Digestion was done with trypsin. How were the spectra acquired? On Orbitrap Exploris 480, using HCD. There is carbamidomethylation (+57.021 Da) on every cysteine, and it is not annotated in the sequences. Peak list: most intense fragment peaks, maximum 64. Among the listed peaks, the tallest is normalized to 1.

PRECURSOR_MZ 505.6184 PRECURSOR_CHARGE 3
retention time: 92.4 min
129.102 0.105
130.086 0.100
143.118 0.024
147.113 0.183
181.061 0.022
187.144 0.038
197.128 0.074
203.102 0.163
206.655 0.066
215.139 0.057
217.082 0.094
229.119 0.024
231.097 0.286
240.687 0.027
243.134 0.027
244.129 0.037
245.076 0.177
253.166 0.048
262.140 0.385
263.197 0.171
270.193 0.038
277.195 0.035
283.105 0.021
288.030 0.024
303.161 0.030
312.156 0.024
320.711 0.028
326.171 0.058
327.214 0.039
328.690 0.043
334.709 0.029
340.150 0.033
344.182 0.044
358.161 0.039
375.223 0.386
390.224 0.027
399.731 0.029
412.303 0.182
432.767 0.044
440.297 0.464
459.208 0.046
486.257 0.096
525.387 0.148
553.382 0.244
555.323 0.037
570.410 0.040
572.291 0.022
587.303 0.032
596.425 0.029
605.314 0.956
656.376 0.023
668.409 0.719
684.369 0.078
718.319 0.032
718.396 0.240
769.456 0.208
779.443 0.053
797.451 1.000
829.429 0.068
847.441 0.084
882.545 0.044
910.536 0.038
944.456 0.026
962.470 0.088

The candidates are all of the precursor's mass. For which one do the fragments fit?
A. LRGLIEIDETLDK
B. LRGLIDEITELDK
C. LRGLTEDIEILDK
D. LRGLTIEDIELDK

B, namely LRGLIDEITELDK.

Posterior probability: 0.99
Marked peaks:
y1-H2O: 129.10
y1-NH3: 130.09
y1: 147.11
int IT-CO: 187.14
int IT-H2O: 197.13
int TE-CO: 203.10
int IT: 215.14
int DE-CO: 217.08
int ID: 229.12
int TE: 231.10
int EI: 243.13
y2-H2O: 244.13
int DE: 245.08
b2-NH3: 253.17
y2: 262.14
b2: 270.19
b5++: 277.20
y5++: 303.16
int EIT-H2O: 326.17
b3: 327.21
b6++: 334.71
int IDE-H2O: 340.15
int EIT: 344.18
int IDE: 358.16
y3: 375.22
b7-H2O++: 390.22
a4: 412.30
b4: 440.30
int DEIT: 459.21
y4-H2O: 486.26
a5: 525.39
b5: 553.38
y5-H2O: 587.30
y5: 605.31
b6: 668.41
y6: 718.40
a7: 769.46
b7-H2O: 779.44
b7: 797.45
y7-H2O: 829.43
y7: 847.44
a8: 882.55
b8: 910.54
y8-H2O: 944.46
y8: 962.47